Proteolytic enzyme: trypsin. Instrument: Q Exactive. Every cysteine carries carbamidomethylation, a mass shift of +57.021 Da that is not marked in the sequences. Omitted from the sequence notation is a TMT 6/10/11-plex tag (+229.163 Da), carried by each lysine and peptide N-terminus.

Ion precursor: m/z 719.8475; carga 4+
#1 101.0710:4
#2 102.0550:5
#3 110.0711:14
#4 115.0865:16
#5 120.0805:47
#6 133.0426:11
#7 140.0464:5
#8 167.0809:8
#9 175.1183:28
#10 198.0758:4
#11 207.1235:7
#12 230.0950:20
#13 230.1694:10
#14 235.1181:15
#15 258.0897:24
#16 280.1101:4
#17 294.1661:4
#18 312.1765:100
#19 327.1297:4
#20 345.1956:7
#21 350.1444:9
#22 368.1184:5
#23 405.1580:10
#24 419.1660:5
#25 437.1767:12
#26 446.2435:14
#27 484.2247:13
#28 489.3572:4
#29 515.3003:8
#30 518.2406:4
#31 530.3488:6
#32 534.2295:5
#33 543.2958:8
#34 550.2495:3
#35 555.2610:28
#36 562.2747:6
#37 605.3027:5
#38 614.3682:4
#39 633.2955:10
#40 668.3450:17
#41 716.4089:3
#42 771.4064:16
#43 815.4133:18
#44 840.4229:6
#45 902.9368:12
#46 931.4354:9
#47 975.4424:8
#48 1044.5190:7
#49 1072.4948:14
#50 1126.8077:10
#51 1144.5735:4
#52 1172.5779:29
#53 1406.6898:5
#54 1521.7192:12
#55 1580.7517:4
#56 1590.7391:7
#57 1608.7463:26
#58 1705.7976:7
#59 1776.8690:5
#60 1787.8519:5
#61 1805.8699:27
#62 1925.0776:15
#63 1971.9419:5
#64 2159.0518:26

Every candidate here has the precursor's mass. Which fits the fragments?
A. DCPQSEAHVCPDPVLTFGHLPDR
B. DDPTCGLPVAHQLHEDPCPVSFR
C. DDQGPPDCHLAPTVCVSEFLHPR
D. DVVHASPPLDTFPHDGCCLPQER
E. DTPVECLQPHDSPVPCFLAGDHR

E = DTPVECLQPHDSPVPCFLAGDHR.

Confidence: confident, 99%
What each peak is:
y1: 175.1183
y2: 312.1765
y4: 484.2247
y5: 555.2610
y6: 668.3450
y7: 815.4133
y8: 975.4424
y9: 1072.4948
b1: 345.1956
b2: 446.2435
b3: 543.2958
b5: 771.4064
b6: 931.4354
b7: 1044.5190
b8: 1172.5779
b10: 1406.6898
b11: 1521.7192
b12: 1608.7463
b13: 1705.7976
b14++: 902.9368
y2-H2O: 294.1661
b12-H2O: 1590.7391
b14-NH3: 1787.8519
a3: 515.3003
a12: 1580.7517
internal PH-CO: 207.1235
internal PC-CO: 230.0950
internal PH: 235.1181
internal PC: 258.0897
internal PHD: 350.1444
internal PCF: 405.1580
internal PHDS: 437.1767
internal PCFL: 518.2406
internal PHDSP: 534.2295
internal PHDSPV: 633.2955
imm Q: 101.0710
imm E: 102.0550
imm H: 110.0711
imm F: 120.0805
imm C(cam): 133.0426
whole tag: 230.1694